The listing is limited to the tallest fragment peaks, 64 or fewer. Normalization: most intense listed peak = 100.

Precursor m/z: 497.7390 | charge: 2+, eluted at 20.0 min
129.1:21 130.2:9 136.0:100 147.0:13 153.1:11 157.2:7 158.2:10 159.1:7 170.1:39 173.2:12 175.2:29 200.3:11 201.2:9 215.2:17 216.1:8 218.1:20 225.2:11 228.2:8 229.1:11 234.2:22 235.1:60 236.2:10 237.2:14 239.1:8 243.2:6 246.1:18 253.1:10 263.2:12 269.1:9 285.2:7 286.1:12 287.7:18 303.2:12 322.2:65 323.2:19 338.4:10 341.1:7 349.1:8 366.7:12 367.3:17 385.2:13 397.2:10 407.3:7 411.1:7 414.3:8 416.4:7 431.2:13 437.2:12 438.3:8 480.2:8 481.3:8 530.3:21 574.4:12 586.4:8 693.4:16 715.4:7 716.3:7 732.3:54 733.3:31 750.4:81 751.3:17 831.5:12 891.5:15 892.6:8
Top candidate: YVGTHDFR
P(correct): 0.99
Error: -3.4 ppm
Observed mass: 993.463 Da
Order not shown by the fragments: none
Peak identities: y2 322.2 | a2 235.1 | y6 732.3 | y6 iso1 733.3 | y1 175.2 | y4²⁺ 287.7 | y3 437.2 | y4 574.4 | b2 263.2 | y7 831.5 | y6²⁺ 366.7 | y5²⁺ 338.4 | y1-NH3 158.2 | y7-H2O²⁺ 407.3 | y7²⁺ 416.4 | y6-NH3 715.4 | y1-H2O 157.2

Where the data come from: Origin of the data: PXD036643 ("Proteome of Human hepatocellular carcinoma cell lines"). The sample was taken from Homo sapiens. The sample: run type: fraction series; strain: HCCLM3; material: cultured cells; health: hepatocellular carcinoma; medium: DMEM with 10% fetal bovine serum; extract: whole-cell lysate tryptic peptides, high-pH reversed-phase fractionated; fraction: 3. Proteins were proteolysed with trypsin. The instrument was Q Exactive HF, and the fragmentation method was HCD. Fragments were measured at unit resolution, so match them within 0.5 m/z.